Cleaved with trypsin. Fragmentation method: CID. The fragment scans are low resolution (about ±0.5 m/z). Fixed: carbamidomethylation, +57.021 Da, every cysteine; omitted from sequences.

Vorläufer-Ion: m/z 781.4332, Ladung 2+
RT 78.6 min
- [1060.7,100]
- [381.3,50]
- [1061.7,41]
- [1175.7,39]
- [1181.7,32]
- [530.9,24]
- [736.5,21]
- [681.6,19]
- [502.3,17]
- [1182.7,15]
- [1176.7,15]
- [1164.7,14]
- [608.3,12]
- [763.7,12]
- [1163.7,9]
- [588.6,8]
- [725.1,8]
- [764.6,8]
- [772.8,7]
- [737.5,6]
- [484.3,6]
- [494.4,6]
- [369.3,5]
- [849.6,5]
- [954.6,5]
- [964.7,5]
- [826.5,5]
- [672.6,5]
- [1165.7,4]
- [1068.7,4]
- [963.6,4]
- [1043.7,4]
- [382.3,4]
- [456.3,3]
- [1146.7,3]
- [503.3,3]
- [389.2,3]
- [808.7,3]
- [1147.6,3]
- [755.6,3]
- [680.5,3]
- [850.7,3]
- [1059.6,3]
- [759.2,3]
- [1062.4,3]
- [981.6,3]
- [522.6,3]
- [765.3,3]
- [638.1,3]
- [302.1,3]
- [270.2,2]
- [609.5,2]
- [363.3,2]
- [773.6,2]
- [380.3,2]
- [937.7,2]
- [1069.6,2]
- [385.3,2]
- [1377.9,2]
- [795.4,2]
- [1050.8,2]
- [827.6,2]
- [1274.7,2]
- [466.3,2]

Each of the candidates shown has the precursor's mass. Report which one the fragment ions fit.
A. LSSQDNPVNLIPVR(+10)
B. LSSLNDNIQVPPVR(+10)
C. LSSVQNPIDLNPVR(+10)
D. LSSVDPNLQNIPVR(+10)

Selected: D, LSSVDPNLQNIPVR(+10). Compare the matched b and y ions: 11 for A, 8 for B, 11 for C and 20 for D.

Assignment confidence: 99%
Fragment annotation: [(381.3, "y3"), (494.4, "y4"), (608.3, "y5"), (736.5, "y6"), (849.6, "y7"), (963.6, "y8"), (1060.7, "y9"), (530.9, "y9++"), (1175.7, "y10"), (588.6, "y10++"), (1274.7, "y11"), (638.1, "y11++"), (681.6, "y12++"), (725.1, "y13++"), (502.3, "b5"), (826.5, "b8"), (954.6, "b9"), (1068.7, "b10"), (1181.7, "b11"), (1377.9, "b13"), (363.3, "y3-H2O"), (1043.7, "y9-NH3"), (270.2, "b3-H2O"), (369.3, "b4-H2O"), (484.3, "b5-H2O"), (1163.7, "b11-H2O"), (1164.7, "b11-NH3"), (382.3, "y3 isotope"), (503.3, "b5 isotope"), (609.5, "y5 isotope"), (737.5, "y6 isotope"), (827.6, "b8 isotope"), (850.7, "y7 isotope"), (1061.7, "y9 isotope"), (1069.6, "b10 isotope"), (1165.7, "b11-NH3 isotope"), (1176.7, "y10 isotope"), (1182.7, "b11 isotope")]